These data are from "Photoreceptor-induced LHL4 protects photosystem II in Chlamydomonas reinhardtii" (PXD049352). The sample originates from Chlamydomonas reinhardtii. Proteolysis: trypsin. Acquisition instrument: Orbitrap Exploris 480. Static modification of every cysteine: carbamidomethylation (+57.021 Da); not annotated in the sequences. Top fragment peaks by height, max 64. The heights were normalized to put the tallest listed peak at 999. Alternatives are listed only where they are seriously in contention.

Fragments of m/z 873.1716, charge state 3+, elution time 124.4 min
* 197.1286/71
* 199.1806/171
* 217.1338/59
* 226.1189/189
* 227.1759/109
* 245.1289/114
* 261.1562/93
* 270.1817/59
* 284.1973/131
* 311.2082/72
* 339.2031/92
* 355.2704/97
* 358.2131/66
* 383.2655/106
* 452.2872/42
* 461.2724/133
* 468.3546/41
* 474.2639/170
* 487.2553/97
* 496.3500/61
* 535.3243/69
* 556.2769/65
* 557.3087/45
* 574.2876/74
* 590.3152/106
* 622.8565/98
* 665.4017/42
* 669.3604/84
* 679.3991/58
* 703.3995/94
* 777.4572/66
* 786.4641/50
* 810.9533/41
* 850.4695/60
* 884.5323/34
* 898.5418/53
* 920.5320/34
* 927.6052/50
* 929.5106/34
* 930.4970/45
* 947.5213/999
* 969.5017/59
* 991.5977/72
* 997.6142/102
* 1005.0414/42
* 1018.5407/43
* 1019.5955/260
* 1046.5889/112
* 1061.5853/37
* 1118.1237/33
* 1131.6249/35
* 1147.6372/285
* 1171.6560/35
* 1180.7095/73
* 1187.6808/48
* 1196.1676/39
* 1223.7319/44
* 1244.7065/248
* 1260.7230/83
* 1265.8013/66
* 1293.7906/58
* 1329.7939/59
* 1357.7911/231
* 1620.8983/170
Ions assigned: nothing assigned
Candidates, best first: unassigned